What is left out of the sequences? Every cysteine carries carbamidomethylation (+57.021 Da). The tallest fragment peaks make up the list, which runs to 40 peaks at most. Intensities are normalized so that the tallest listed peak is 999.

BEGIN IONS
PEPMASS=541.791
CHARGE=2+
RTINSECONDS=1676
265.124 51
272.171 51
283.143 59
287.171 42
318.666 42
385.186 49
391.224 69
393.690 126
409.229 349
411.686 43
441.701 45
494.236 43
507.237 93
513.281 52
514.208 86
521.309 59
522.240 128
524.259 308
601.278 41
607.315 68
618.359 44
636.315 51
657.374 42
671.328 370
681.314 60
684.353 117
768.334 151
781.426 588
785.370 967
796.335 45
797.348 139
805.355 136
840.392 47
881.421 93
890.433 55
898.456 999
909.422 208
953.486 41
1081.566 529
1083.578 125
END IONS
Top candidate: ALINFDHPR
Probability correct: 99%
Close rivals: -
Modified residues: none
Share of listed intensity explained: 51%
Backbone bonds with an ion: 6 of 8
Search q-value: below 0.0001
Precursor neutral mass: 1081.567 Da
Annotated peaks:
y2 272.171
y3-18 391.224
y3 409.229
y4-17 507.237
NFDH internal 514.208
y4 524.259
y5 671.328
y6 785.370
y7-17 881.421
y7 898.456

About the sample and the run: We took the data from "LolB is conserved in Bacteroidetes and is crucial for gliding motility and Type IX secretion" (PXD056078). This one is from Flavobacterium johnsoniae. Protease for the digest: trypsin. MS instrument: timsTOF Pro.